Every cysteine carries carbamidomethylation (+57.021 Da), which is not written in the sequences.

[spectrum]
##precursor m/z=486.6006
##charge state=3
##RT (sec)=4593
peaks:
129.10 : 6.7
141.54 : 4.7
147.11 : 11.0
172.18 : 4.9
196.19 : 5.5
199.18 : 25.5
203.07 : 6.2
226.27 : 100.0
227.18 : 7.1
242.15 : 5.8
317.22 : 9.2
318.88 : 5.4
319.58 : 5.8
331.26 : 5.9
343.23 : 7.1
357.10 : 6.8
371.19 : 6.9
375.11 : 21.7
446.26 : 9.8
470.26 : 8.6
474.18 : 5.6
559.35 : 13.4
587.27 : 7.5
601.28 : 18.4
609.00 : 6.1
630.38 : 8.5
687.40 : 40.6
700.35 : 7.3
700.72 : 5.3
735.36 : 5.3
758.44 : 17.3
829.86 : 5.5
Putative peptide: LISDGDVAGAIEVAK
Assignment confidence: almost certain, 99%
Mods: none | Elemental formula: C63H108N16O23 | Theoretical neutral mass: 1456.7773 Da | Explained intensity: 53% | Bond coverage: 9 of 14 | Measured neutral mass: 1456.780 Da
Matched peaks:
  129.10 y1-H2O
  147.11 y1
  199.18 a2
  203.07 internal SD
  227.18 b2
  242.15 internal GAI
  317.22 y3
  371.19 internal GAIE
  375.11 internal SDGD
  446.26 y4
  559.35 y5
  601.28 b6
  630.38 y6
  687.40 y7
  700.35 b7
  758.44 y8

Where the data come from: Organisms in this study: Synechocystis sp. PCC 6803 and Chlamydomonas reinhardtii. Sample details: extract: co-immunoprecipitation eluate, in-gel trypsin digest. The protein sample was treated with trypsin for digestion. How were the ions fragmented? By HCD.